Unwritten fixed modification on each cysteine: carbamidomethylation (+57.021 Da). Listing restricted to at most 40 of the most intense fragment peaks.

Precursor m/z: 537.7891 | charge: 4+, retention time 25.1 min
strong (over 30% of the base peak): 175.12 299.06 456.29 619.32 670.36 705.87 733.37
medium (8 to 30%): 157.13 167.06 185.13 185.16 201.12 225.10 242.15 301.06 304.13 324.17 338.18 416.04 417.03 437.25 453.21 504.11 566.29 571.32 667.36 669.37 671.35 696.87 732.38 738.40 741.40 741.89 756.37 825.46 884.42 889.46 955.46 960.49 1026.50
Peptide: SHVIVMAATNRPNSVDPALR
ID confidence: 90%
Mods: none; Calculated mass: 2147.1270 Da; Cleavages seen: 9 of 19; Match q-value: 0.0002; Precursor neutral mass: 2147.127 Da
Interpreted peaks: {"y(4)": 456.29, "y(12)++": 670.36, "y(13)++": 705.87, "y(1)": 175.12, "b(3)": 324.17, "b(4)": 437.25, "b(2)": 225.10, "y(14)++": 741.40, "b(6)": 667.36, "int AL-CO": 157.13, "int AL": 185.13, "b(7)": 738.40, "y(14)-H2O++": 732.38, "y(5)": 571.32, "y(13)-H2O++": 696.87}

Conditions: The biological source of the sample is Pocillopora acuta. Sample conditions: material: whole larvae (pool of 10); time: stage 4 settler. The protease here was trypsin. Run on Q Exactive HF, fragmented with HCD.